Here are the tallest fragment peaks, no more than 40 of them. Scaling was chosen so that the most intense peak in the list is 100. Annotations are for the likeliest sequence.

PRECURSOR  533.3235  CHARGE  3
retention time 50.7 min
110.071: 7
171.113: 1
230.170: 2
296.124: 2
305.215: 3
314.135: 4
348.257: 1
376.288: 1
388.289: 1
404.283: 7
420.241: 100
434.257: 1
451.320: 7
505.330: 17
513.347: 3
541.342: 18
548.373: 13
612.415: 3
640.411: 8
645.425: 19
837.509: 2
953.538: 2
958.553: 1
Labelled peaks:
451.320 y1+ +K(tmtpro)
548.373 y2+ +P
645.425 y3+ +P
958.553 y6+ +PTD
404.283 b1+ +(tmtpro)-V
541.342 b2+ +H
640.411 b3+ +V
953.538 b6+ +PTD
376.288 a1+
513.347 a2+
612.415 a3+
296.124 internal PTD-H2O
314.135 internal PTD
110.071 imm. H
305.215 tag ion
Putative IDs:
#1 (tmtpro)-VHVPTDPPK(tmtpro): confident, 99%
Share of listed intensity explained: 44%; Bond coverage: 6 of 8; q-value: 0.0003; Measured neutral mass: 1596.949 Da

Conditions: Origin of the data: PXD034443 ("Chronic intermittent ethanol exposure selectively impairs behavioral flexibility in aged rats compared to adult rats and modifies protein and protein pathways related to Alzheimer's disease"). The sample is from Rattus norvegicus. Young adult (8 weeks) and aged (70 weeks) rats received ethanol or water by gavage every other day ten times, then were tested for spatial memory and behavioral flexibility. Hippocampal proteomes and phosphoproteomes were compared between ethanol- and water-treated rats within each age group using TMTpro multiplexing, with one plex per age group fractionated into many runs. Experimental condition: material: hippocampus; time: young adult (8 weeks old at start); tmt mix: ethanol gavage and water gavage rats; fraction: 5. Digestion protease: trypsin. Mass spectrometer used: Q Exactive HF.